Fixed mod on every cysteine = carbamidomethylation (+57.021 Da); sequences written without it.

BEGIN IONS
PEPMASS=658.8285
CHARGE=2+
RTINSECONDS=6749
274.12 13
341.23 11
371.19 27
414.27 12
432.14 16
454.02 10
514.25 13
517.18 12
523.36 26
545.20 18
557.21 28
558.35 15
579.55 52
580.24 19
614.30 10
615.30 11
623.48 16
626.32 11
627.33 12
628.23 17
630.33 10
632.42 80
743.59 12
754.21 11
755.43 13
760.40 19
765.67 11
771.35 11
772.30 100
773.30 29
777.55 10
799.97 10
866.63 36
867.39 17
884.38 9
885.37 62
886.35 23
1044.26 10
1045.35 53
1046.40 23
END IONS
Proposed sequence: SAICIQSWWR[Label:13C(6)15N(4)], probability 99%
Modifications: a heavy SILAC label on R10 | Calculated monoisotopic mass: 1315.6371 Da | Error: +4.1 ppm | Bond coverage: 7 of 9 | Organism: Homo sapiens | Observed mass: 1315.642 Da | Residues the ladder does not order: Q6-S7, W9-R10
Matched peaks: 371.19 = y2+ | 432.14 = b4+ | 517.18 = a5+ | 523.36 = y7++ | 545.20 = b5+ | 557.21 = y3+ | 579.55 = y8++ | 615.30 = y9++ | 760.40 = b7+ | 772.30 = y5+ | 773.30 = y5+ isotope | 885.37 = y6+ | 886.35 = y6+ isotope | 1045.35 = y7+ | 1046.40 = y7+ isotope

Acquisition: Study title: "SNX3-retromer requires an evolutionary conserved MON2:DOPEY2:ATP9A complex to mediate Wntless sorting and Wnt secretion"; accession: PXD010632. Taxon: Homo sapiens. Experimental condition: strain: RPE-1; material: cell lysate; extract: GFP nanotrap immunoprecipitation; silac channels: GFP (light), GFP-SNX3 (medium), GFP-SNX12 (heavy). Peptides were generated by digestion with trypsin. MS2 spectra: CID, acquired on LTQ Orbitrap Velos. Fragment masses are of low resolution, good to about 0.5 m/z.